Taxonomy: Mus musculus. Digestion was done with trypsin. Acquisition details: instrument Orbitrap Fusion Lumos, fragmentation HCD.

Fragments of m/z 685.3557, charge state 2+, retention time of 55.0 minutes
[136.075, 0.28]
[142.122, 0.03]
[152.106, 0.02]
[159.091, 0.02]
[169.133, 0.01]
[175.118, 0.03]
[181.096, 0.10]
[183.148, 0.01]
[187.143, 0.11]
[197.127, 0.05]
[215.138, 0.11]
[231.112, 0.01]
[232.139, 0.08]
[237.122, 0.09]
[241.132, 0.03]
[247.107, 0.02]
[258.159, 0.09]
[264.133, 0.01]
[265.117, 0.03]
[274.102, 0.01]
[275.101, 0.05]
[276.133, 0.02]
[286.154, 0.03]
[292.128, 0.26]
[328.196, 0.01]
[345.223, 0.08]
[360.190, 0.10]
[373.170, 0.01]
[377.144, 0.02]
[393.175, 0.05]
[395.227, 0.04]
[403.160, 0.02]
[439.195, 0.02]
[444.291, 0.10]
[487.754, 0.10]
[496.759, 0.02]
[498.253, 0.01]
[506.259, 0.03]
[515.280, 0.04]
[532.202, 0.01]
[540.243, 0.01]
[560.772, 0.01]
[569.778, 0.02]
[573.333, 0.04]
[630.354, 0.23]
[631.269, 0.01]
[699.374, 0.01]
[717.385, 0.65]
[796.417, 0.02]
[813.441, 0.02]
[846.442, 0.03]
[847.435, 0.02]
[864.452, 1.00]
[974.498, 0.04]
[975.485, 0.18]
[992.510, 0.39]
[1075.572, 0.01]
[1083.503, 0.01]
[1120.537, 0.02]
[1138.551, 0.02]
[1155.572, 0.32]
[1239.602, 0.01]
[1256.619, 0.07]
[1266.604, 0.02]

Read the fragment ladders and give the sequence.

The precursor ion (m/z 685.3557, charge 2+) has a neutral mass of 1368.697 Da.

y ladder, starting at 19.018 for water plus a proton, read from the C-terminus:
y1 175.118: +156.100 = R
y2 232.139: +57.021 = G
y3 345.223: +113.084 = L/I
y4 444.291: +99.068 = V
y5 573.333: +129.042 = E
y6 630.354: +57.021 = G
y7 717.385: +87.031 = S
y8 864.452: +147.067 = F
y9 992.510: +128.058 = Q
y10 1155.572: +163.062 = Y
y11 1256.619: +101.047 = T
From the last y ion to the intact peptide (MH+): 113.09 = L/I

b series, read from the N-terminus, starting from a proton (1.007):
b2 215.138: +214.131 = perhaps L/I + T (order unknown)
b4 506.259: +291.121 = perhaps Q + Y (order unknown)

Record: peptide LTYQFSGEVLGR, matched; mass 1368.704 Da, calculated. Telling L from I takes more than these masses.

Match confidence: 0.99
Explained peaks:
y8: 864.452
y7: 717.385
y9: 992.510
y10: 1155.572
imm. Y: 136.075
internal-YQ: 292.128
y6: 630.354
y9-17: 975.485
a2: 187.143
b2: 215.138
y9-18^2+: 487.754
b3-18: 360.190
y4: 444.291
internal-TY-28: 237.122
y2: 232.139
y3: 345.223
y11: 1256.619
internal-TYQ: 393.175
b2-18: 197.127
y9-18: 974.498
y5: 573.333
y8-18: 846.442
internal-TY: 265.117
b4: 506.259
y1: 175.118
y10-17: 1138.551
y8-17: 847.435
internal-YQF: 439.195
y10-17^2+: 569.778
internal-QF: 276.133
internal-TY-18: 247.107
y9^2+: 496.759
internal-TYQF: 540.243
y11-17: 1239.602
y3-17: 328.196
internal-YQ-28: 264.133
internal-SGEV: 373.170
y7-18: 699.374
internal-SGE: 274.102